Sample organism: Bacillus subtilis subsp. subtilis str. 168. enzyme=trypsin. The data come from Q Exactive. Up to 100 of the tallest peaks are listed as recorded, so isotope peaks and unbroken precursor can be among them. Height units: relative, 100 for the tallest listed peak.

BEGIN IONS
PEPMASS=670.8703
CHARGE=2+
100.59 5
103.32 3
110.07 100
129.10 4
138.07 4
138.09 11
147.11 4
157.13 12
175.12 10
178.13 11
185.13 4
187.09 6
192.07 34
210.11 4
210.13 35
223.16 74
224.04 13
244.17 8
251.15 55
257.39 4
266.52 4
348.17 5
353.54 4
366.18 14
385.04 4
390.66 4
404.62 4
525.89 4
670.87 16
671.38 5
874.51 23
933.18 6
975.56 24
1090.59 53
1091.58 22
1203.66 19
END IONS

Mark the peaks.
y1 +R = 175.12, y7 = 874.51, y8 +T = 975.56, y9 +D = 1090.59, y10 +L = 1203.66, b2 +HL = 251.15, b3 +D = 366.18, b3-H2O = 348.17, a2 = 223.16, precursor(2+) = 670.87, imm H = 110.07

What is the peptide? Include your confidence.
#1 HLDTPVQYVIR	0.99

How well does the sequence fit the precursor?
Using the theoretical m/z of 670.8697, one obtains an error of +0.9 ppm.

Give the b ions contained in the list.
b2 and b3.

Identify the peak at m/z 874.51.
Assignment for m/z 874.51: y7, i.e. the last 7 residues (PVQYVIR), charge 1+.

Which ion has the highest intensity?
m/z 110.07 corresponds to imm H, i.e. the immonium ion of histidine.